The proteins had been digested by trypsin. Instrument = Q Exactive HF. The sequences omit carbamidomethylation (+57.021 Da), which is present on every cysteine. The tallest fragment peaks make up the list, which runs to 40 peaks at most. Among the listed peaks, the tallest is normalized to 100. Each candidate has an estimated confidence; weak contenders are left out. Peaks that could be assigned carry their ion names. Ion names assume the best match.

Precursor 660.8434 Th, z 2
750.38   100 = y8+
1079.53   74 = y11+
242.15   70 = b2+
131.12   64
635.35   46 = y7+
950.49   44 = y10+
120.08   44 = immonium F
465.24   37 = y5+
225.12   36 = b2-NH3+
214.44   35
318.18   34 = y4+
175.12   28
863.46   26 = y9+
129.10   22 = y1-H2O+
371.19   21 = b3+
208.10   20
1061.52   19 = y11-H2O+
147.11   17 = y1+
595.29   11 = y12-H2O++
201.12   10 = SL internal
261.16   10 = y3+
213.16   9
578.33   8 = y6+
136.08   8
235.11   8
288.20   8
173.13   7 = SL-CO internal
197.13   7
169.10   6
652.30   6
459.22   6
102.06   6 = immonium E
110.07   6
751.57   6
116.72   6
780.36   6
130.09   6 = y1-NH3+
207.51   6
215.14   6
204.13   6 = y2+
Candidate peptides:
1) LQESLN[+0.9840]GLFGGGK 0.99
Calculated mass: 1319.6721 Da
Backbone bonds with an ion: 11 of 12
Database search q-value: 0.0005
Neutral mass: 1319.672 Da
Order not shown by the fragments: L1-Q2